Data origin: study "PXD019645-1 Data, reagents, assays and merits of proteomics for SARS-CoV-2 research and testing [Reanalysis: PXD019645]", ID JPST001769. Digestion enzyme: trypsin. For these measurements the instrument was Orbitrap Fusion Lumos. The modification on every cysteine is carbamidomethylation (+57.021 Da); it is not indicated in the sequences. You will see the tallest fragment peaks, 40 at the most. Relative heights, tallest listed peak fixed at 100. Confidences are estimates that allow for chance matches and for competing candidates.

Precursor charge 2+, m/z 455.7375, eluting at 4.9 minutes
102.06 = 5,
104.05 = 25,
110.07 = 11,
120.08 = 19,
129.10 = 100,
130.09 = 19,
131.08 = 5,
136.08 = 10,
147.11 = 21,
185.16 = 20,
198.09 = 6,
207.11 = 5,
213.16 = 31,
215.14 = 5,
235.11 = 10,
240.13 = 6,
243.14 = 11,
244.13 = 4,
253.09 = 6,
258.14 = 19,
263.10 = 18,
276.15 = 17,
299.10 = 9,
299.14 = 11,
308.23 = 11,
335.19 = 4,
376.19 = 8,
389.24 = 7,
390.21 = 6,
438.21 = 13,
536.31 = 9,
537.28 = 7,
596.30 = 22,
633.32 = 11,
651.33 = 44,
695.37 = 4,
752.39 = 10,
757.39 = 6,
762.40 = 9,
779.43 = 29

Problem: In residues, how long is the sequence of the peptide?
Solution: The peptide has 7 residues.

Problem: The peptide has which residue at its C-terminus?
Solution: Lysine, i.e. K.

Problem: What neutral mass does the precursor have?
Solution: Mass (neutral) 909.460 Da, computed as (m/z − 1.00728) × 2.

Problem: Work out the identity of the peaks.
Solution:
ion	m/z
y1-H2O	129.10
y5	651.33
y6	779.43
imm(M)	104.05
y1	147.11
y1-NH3	130.09
y2-H2O	258.14
imm(F)	120.08
y2	276.15
y4	536.31
y6-NH3	762.40
internal-DFL	376.19
y3	389.24
y6++	390.21
imm(E)	102.06

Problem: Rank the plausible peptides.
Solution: MKDFLEK
Confidence in the match: 99%